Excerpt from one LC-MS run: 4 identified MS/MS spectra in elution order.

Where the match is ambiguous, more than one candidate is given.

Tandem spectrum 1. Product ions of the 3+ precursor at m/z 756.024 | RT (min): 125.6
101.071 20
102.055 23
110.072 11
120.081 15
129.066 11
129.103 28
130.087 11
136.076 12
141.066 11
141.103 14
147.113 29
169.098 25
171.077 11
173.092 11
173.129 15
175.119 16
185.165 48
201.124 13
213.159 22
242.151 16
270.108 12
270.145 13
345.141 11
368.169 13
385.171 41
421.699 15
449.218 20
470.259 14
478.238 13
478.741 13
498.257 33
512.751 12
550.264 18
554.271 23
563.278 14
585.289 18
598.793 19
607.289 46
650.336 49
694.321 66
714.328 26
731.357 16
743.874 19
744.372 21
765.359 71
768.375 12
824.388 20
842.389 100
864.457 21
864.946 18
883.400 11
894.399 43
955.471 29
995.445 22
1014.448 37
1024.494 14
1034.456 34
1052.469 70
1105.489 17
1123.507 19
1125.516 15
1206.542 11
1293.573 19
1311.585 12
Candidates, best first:
* PATDLSEQISTAGTEASGTGNMK, probability 99%
PTMs: none; Chemical formula: C91H152N26O39S; Share of listed intensity explained: 67%; Protein match: Glycogen phosphorylase, liver form (PYGL, P06737); Protein's organism: Homo sapiens; Precursor neutral mass: 2265.050 Da
Annotated peaks:
b8: 842.389
y8: 765.359
y11: 1052.469
y7: 694.321
y6: 607.289
y9: 894.399
b4: 385.171
y11-H2O: 1034.456
b5: 498.257
y1: 147.113
b9: 955.471
y1-H2O: 129.103
b7: 714.328
b2: 169.098
immonium E: 102.055
y10: 995.445
immonium Q: 101.071
y4: 449.218
b8-H2O: 824.388
y12: 1123.507
y14-H2O: 1293.573
y5: 550.264
b6: 585.289
y12-H2O: 1105.489
a3: 242.151
internal LS-CO: 173.129
b10-H2O: 1024.494
a5: 470.259
a2: 141.103
b3: 270.145
internal LS: 201.124
y14: 1311.585
y1-NH3: 130.087
internal SEQ: 345.141
internal AG: 129.066
internal AT: 173.092
y13-H2O: 1206.542

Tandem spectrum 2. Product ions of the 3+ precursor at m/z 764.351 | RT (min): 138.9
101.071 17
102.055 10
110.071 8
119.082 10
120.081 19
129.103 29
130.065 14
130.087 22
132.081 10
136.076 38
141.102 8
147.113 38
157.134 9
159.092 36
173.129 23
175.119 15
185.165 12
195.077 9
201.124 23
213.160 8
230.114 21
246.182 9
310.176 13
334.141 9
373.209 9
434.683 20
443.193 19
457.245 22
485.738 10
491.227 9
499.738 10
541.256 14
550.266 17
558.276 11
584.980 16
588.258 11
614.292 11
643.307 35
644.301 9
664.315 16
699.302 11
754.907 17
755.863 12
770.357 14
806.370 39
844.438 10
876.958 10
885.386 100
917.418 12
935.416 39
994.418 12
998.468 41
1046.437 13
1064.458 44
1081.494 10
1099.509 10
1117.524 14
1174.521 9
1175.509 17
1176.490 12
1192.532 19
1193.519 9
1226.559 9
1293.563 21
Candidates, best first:
* WTRNPDDITQEEYGEFYK, probability 99%
PTMs: none; Chemical formula: C103H143N25O35; Share of listed intensity explained: 65%; Protein match: Heat shock protein HSP 90-beta (HSP90AB1, P08238); Protein's organism: Homo sapiens; Precursor neutral mass: 2290.031 Da
Annotated peaks:
b7: 885.386
y8: 1064.458
b8: 998.468
y7: 935.416
y6: 806.370
immonium Y: 136.076
y1: 147.113
immonium W: 159.092
y5: 643.307
y1-H2O: 129.103
y3: 457.245
y1-NH3: 130.087
internal TQ: 230.114
y10: 1293.563
b7-NH3++: 434.683
b7++: 443.193
immonium F: 120.081
immonium Q: 101.071
b9++: 550.266
b6: 770.357
b4-NH3: 541.256
y2: 310.176
y8-H2O: 1046.437
b4: 558.276
b10++: 614.292
immonium E: 102.055
b9: 1099.509
b9-H2O: 1081.494
b8++: 499.738
internal GEF: 334.141
b8-NH3++: 491.227

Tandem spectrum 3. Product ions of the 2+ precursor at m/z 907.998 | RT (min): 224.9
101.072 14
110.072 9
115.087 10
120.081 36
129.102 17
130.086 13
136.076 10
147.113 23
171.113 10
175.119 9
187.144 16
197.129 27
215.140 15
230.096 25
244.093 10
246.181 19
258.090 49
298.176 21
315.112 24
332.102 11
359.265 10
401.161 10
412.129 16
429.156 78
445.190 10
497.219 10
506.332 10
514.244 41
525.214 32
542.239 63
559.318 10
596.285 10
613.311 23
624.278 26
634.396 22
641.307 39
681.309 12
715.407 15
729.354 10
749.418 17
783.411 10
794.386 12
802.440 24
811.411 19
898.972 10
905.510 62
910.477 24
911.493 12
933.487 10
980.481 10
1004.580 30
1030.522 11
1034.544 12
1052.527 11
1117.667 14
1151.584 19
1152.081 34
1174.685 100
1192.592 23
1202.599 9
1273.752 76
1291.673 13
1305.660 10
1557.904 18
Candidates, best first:
* PC[Carbamidomethyl]GNIVGLVGVDQFLVK, probability 99%
PTMs: carbamidomethylation on C2; Chemical formula: C82H135N21O23S; Share of listed intensity explained: 72%; Protein match: Elongation factor 2 (EEF2, P13639); Protein's organism: Homo sapiens; Precursor neutral mass: 1813.981 Da
Annotated peaks:
y11: 1174.685
b4: 429.156
y12: 1273.752
b5: 542.239
y8: 905.510
b2: 258.090
a5: 514.244
b6: 641.307
immonium F: 120.081
b5-NH3: 525.214
y9: 1004.580
b6-NH3: 624.278
a2: 230.096
b3: 315.112
b9: 910.477
a6: 613.311
y1: 147.113
y5: 634.396
b8: 811.411
y2: 246.181
y15: 1557.904
y6: 749.418
y1-H2O: 129.102
b4-NH3: 412.129
y10: 1117.667
immonium Q: 101.072
y1-NH3: 130.086
b7-NH3: 681.309
b8-NH3: 794.386
internal C[Carbamidomethyl]GN: 332.102
y3: 359.265
internal C[Carbamidomethyl]GNI: 445.190
internal DQ: 244.093
y4: 506.332
internal GL: 171.113
a4: 401.161

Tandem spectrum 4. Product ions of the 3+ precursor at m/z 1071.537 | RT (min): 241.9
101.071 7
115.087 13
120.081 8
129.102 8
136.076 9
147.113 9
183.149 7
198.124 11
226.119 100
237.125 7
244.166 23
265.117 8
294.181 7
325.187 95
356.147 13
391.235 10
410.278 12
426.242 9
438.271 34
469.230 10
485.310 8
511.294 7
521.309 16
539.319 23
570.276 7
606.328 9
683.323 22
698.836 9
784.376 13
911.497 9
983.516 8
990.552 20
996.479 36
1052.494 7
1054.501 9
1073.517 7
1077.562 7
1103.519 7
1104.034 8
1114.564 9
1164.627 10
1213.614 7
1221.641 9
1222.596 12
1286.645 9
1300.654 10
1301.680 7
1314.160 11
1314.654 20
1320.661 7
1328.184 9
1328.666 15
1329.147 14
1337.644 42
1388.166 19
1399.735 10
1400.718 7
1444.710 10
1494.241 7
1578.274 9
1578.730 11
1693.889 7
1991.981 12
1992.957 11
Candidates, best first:
* PQVITPEEIVDPNVDEHSVMTYLSQFPK, probability 99%
PTMs: none; Chemical formula: C144H222N34O47S; Share of listed intensity explained: 68%; Protein match: Filamin-A (FLNA, P21333); Protein's organism: Homo sapiens; Precursor neutral mass: 3211.589 Da
Annotated peaks:
b2: 226.119
b3: 325.187
y23++: 1337.644
y17++: 996.479
b4: 438.271
b5: 539.319
y2: 244.166
internal PEEIVD: 683.323
y24++: 1388.166
b5-H2O: 521.309
y23-NH3++: 1329.147
internal PEE: 356.147
y17: 1991.981
a4: 410.278
a2: 198.124
internal PEEI: 469.230
y25++: 1444.710
y11: 1300.654
y3: 391.235
immonium Y: 136.076
y5: 606.328
b11: 1221.641
y9: 1114.564
y1: 147.113
y1-H2O: 129.102
internal TY: 265.117
immonium F: 120.081
y8: 983.516
b12-NH3: 1301.680
y26++: 1494.241
internal TY-CO: 237.125
y19++: 1103.519
y10: 1213.614
immonium Q: 101.071

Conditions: The sample was obtained from Homo sapiens. The sample: material: cell line; strain: OVISE. Peptide fragmentation: HCD.